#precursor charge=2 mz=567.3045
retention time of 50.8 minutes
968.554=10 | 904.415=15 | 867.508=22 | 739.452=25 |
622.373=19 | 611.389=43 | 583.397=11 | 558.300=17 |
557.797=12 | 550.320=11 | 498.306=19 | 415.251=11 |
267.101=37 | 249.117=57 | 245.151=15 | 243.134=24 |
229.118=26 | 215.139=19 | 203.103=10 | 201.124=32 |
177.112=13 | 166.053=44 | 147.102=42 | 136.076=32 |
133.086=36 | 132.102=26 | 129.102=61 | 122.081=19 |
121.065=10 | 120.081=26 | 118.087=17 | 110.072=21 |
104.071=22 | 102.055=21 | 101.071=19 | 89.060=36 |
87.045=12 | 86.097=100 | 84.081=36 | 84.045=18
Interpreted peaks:
y1 +M[+15.9949]	166.053
y2 +T	267.101
b4	498.306
b5 +I	611.389
b6 +Q	739.452
b7 +Q	867.508
b8 +T	968.554
y1-CH4SO	102.055
y2-CH4SO	203.103
a5	583.397
precursor-H2O^2	558.300
imm Q-NH3	84.045
imm L/I	86.097
imm Q	101.071
Likeliest peptide: RDLLIQQTM[+15.9949]
Match confidence: high, 99%
Could also be: none found
PTMs: oxidation on M9; Molecular formula: C47H84N14O16S; Monoisotopic mass: 1132.5910 Da; Precursor mass error: +3.0 ppm; Share of listed intensity explained: 38%; Bond coverage: 5 of 8; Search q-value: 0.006; From protein: E3 ubiquitin-protein ligase UBR5 (UBR5, O95071); Taxon: Homo sapiens

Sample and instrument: Derived from Homo sapiens. The samples were not digested with a protease. Instrument and fragmentation method: Q Exactive, HCD.